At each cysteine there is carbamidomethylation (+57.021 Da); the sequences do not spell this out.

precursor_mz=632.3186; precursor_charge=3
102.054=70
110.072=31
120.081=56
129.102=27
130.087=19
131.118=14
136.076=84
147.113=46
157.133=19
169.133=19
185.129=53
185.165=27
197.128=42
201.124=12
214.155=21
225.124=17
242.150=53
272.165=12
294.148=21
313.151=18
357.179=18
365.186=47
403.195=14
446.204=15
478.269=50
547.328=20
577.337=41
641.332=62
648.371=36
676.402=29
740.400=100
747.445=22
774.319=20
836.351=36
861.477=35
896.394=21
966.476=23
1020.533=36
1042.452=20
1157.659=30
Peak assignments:
* 147.11 = y1+
* 294.15 = y2+
* 365.19 = y3+
* 478.27 = y4+
* 641.33 = y5+
* 740.40 = y6+
* 242.15 = b2+
* 129.10 = y1-H2O+
* 130.09 = y1-NH3+
* 577.34 = y5-CH4SO+
* 676.40 = y6-CH4SO+
* 225.12 = b2-NH3+
* 896.39 = b8-NH3+
* 214.16 = a2+
* 157.13 = LA-CO internal
* 185.13 = LA internal
* 313.15 = PNT internal
* 102.05 = imm(E)
* 136.08 = imm(Y)
Candidates, best first:
1) QLPNTTEEEIVYLAM(+15.99)K, 0.99
Mods: oxidation on M15
Elemental formula: C83H135N19O29S
Calculated monoisotopic mass: 1893.9394 Da
Precursor mass error: -2.9 ppm
Share of listed intensity explained: 60%
Bond coverage: 7 of 15
Neutral mass: 1893.934 Da

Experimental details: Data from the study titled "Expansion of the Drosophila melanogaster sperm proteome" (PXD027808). The sample was sourced from Drosophila melanogaster. Experimental condition: strain: w1118; material: sperm from seminal vesicles; time: 7 days old; medium: cornmeal medium. Enzyme: trypsin. The instrument was Q Exactive.